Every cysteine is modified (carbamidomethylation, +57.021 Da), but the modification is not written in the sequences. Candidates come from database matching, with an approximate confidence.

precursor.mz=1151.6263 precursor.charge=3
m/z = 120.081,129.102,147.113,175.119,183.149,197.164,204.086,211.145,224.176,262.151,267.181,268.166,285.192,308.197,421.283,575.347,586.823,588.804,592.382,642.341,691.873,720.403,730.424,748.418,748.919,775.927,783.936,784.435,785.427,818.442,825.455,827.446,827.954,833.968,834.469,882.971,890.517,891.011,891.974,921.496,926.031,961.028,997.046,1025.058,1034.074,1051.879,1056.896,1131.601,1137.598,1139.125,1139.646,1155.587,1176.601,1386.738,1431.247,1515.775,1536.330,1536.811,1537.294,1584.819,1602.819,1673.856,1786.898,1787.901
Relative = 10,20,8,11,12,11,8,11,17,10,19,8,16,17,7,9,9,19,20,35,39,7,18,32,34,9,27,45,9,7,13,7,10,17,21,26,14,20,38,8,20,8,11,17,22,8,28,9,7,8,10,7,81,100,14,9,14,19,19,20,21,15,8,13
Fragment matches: y1 = 175.119 | y2 = 262.151 | y6 = 730.424 | y10 = 1176.601 | y10^2+ = 588.804 | y12 = 1386.738 | y13 = 1515.775 | y14 = 1602.819 | y15 = 1673.856 | y26^2+ = 1431.247 | y28^2+ = 1536.330 | y29^2+ = 1584.819 | y29^3+ = 1056.896 | b2 = 285.192 | b5 = 592.382 | b13^2+ = 720.403 | b14^2+ = 784.435 | b15^2+ = 833.968 | b16^2+ = 890.517 | b17^2+ = 926.031 | b19^2+ = 1034.074 | b21^2+ = 1139.125 | y7-18 = 827.446 | b2-18 = 267.181 | b2-17 = 268.166 | b5-17 = 575.347 | b14-17^2+ = 775.927 | b15-17^2+ = 825.455 | b18-17^2+ = 961.028 | b19-18^2+ = 1025.058 | internal LP-28 = 183.149 | internal LP = 211.145 | internal LPP = 308.197 | internal LPPL = 421.283 | Imm-F = 120.081 | b15^2+ iso1 = 834.469 | b16^2+ iso1 = 891.011
Assignment: [Carbamyl]-KLPPLPSLTSQPHQVLASEPIPFSDLQQVSR (0.90)
Modifications: carbamylation on the N-terminus | Theoretical neutral mass: 3451.8464 Da | Precursor mass error: +3.1 ppm | Intensity explained: 61% | Measured neutral mass: 3451.857 Da | Order taken from the database: K1-L2, P4-L5, P6-H13, P20-I21, P22-D25, L26-V29

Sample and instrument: The material is from Homo sapiens. Sample conditions: material: cell line; strain: KURAMOCHI. The peptides come from proteins digested with trypsin. Fragment ions were generated by HCD.